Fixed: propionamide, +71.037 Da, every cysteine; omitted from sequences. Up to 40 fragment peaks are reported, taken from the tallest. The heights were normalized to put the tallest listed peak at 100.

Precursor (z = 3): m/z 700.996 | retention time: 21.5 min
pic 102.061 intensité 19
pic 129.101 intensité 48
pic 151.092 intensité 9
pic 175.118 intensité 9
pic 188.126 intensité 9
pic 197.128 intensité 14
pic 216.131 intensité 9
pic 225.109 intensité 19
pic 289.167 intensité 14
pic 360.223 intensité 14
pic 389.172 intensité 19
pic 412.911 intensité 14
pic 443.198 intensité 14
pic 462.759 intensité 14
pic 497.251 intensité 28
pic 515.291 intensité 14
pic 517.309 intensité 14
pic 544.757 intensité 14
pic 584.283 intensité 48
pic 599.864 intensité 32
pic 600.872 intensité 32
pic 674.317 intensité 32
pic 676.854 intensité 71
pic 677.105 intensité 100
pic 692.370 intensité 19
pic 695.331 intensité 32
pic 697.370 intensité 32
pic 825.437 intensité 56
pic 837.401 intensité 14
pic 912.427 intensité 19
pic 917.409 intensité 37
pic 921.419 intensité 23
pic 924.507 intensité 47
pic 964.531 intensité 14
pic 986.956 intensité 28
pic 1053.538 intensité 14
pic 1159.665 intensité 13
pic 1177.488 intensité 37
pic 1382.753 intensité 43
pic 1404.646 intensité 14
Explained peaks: 175.12 (y1+ +R), 289.17 (y2+ +N), 497.25 (y4+ +HA), 584.28 (y5+ +S), 697.37 (y6+ +L), 825.44 (y7+ +Q), 924.51 (y8+ +V), 462.76 (y8++), 1053.54 (y9+ +E), 921.42 (y16++), 986.96 (y17++ +M), 674.32 (b6+), 917.41 (b8+ +NE), 1177.49 (b10+ +ME), 912.43 (y16-H2O++), 695.33 (p-NH3+++)
Peptide call: KMEGDLNEMEVQLSHANR (confidence 0.99)
PTMs: none
Formula: C85H141N27O31S2
Calculated mass: 2099.9728 Da
Share of listed intensity explained: 45%
Backbone bonds with an ion: 12 of 17
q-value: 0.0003
Protein: Myosin heavy chain, fast skeletal muscle (LOC127352666, A0A8C4HIK8)
Taxon: Dicentrarchus labrax
Residues whose order the peaks leave open: E3-L6, N7-E8, H15-A16

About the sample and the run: Source species: Dicentrarchus labrax. The study tests how high pressure processing (600 MPa, 25 °C, 5 min) affects the quality and shelf life of European sea bass fillets stored at 2 °C, compared with unprocessed control fillets. Label-free SWATH-MS proteomics was run on pooled myofibrillar and sarcoplasmic protein extracts from control and processed fillets after short-term and long-term storage. Experimental condition: run type: pooled QC. Digested with trypsin. Measured on TripleTOF 5600.